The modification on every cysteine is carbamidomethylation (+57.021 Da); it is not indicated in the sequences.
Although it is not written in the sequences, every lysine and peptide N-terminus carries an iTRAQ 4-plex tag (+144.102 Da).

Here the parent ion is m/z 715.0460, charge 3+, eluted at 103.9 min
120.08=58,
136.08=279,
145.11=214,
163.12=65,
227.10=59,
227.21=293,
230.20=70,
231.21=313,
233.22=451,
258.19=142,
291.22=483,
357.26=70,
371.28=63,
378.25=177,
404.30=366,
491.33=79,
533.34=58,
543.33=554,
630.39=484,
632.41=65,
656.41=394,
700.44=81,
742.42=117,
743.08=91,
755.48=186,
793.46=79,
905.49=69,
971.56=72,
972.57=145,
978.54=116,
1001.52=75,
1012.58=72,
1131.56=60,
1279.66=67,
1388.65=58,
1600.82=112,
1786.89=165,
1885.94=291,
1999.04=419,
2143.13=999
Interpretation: no confident match

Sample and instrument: Origin (species): Neisseria gonorrhoeae. Sample details: material: cells; medium: GC agar; time: 20 h growth; extract: whole-cell lysate, tryptic peptides; itraq channels: reference strain ATCC 49226 (114) and three cephalosporin-resistant clinical isolates (115, 116, 117). The proteins were cleaved with trypsin. These spectra were measured on Q Exactive.